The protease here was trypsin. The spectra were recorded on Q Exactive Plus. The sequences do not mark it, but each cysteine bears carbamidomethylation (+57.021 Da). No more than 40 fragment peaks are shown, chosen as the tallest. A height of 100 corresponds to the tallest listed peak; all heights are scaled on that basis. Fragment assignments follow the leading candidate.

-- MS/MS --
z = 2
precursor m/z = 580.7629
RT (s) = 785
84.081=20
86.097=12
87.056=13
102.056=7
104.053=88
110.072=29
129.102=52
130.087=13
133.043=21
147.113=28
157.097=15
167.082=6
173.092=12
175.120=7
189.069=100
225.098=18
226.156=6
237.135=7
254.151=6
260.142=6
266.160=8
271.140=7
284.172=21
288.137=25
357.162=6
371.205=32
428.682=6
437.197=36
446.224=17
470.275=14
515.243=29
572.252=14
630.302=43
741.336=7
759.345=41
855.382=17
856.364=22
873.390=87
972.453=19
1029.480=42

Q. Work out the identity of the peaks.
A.
- 147.113: y1+ +K
- 284.172: y2+ +H
- 371.205: y3+ +S
- 470.275: y4+ +V
- 630.302: y5+ +C
- 759.345: y6+ +E
- 873.390: y7+ +N
- 437.197: y7++
- 972.453: y8+ +V
- 1029.480: y9+ +G
- 515.243: y9++
- 189.069: b2+ +MG
- 288.137: b3+ +V
- 129.102: y1-H2O+
- 130.087: y1-NH3+
- 266.160: y2-H2O+
- 741.336: y6-H2O+
- 855.382: y7-H2O+
- 856.364: y7-NH3+
- 428.682: y7-NH3++
- 260.142: a3+
- 572.252: prec-NH3++
- 157.097: internal GV
- 225.098: internal SH
- 271.140: internal GVN
- 84.081: Imm-K-NH3
- 87.056: Imm-N
- 102.056: Imm-E
- 104.053: Imm-M
- 110.072: Imm-H
- 133.043: Imm-C(cam)

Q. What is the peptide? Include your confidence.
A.
  MGVNECVSHK | almost certain, 99%

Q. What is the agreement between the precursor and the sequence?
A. Calculation gives m/z 580.7630, hence an error of -0.1 ppm.

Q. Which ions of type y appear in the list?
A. y1, y2, y3, y4, y5, y6, y7, y8 and y9.

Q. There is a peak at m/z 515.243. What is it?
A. m/z 515.243 corresponds to y9++, i.e. the last 9 residues (GVNECVSHK), charge 2+.